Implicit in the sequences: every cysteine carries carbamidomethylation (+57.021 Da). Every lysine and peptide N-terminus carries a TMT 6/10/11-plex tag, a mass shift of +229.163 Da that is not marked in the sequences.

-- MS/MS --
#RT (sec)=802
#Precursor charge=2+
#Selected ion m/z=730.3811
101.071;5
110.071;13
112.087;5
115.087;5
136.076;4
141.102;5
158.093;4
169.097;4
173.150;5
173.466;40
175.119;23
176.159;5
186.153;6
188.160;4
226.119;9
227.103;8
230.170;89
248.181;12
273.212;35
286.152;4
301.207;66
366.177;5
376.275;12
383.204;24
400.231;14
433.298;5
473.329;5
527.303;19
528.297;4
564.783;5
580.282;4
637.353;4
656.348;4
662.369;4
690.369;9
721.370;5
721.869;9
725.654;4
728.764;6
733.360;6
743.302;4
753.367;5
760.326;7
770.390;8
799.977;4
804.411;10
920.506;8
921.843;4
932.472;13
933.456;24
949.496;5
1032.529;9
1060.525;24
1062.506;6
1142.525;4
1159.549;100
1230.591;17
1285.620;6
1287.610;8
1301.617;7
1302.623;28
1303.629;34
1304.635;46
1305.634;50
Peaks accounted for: 175.119 is y1 | 400.231 is y3 | 528.297 is y4 | 656.348 is y5 | 770.390 is y6 | 933.456 is y7 | 1062.506 is y8 | 1159.549 is y9 | 580.282 is y9^2 | 301.207 is b1 | 527.303 is b3 | 690.369 is b4 | 804.411 is b5 | 932.472 is b6 | 1060.525 is b7 | 158.093 is y1-NH3 | 286.152 is y2-NH3 | 383.204 is y3-NH3 | 753.367 is y6-NH3 | 1142.525 is y9-NH3 | 273.212 is a1 | 662.369 is a4 | 1032.529 is a7 | 721.370 is precursor-H2O^2 | 721.869 is precursor-NH3^2 | 226.119 is internal QP | 227.103 is internal PE | 760.326 is internal PEYNQQ | 101.071 is imm(Q) | 112.087 is imm(R-NH3) | 136.076 is imm(Y) | 230.170 is whole tag
Suggested sequence: APEYNQQPQR
Probability: 99%
Formula: C60[13C]4H99N18[15N]O20
Calculated monoisotopic mass: 1458.7418 Da
Precursor mass error: +4.0 ppm
Intensity explained: 60%
Cleavages seen: 8 of 9
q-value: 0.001
Organism: Chaetomium thermophilum

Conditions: Derived from Thermochaetoides thermophila. Recorded for this sample: strain: CGMCC 3.17990; material: mycelium; medium: CCM medium; time: 3 days growth; temperature: 30, 50 and 55 °C mixed in one TMT set; fraction: 4. The proteins underwent trypsin digestion. Precursors were fragmented using HCD; instrument: Q Exactive Plus.